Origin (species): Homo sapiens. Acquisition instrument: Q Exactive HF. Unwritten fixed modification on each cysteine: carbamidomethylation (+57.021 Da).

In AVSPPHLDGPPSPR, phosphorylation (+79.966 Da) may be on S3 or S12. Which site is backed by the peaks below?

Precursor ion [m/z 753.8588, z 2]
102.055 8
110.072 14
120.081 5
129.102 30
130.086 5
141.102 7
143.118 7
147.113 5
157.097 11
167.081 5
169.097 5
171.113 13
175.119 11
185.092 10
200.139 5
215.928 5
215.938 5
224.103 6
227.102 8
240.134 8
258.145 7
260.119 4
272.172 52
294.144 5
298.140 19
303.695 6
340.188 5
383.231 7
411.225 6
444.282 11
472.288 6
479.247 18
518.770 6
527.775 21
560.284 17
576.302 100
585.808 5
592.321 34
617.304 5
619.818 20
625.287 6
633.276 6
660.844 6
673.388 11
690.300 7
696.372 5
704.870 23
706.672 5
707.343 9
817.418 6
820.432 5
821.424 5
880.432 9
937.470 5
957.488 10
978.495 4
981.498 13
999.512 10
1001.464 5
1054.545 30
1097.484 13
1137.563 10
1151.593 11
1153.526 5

Localization to S12 is in line with b3 at 258.145, y5 at 633.276 and y6 at 690.300; localization to S3 is not. Site assignment: S12 (AVSPPHLDGPPS[+79.9663]PR).

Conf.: confident, 99%
Marked peaks:
576.302: y11-H3PO4++
272.172: y2
592.321: y6-H3PO4
1054.545: y10-H3PO4
704.870: parent-H3PO4++
527.775: y10-H3PO4++
619.818: y12-H3PO4++
479.247: y9-H3PO4++
560.284: internal PPHLD
110.072: immonium H
171.113: b2
175.119: y1
157.097: internal SP-CO
1151.593: y11-H3PO4
1137.563: b12-H3PO4
185.092: internal SP
957.488: y9-H3PO4
707.343: y7-H3PO4
240.134: b3-H2O
258.145: b3
143.118: a2
690.300: y6
633.276: y5
817.418: b8
625.287: y11++
617.304: internal PPHLDG
167.081: internal SP-H2O
820.432: y8-H3PO4
821.424: y8-H3PO4 13C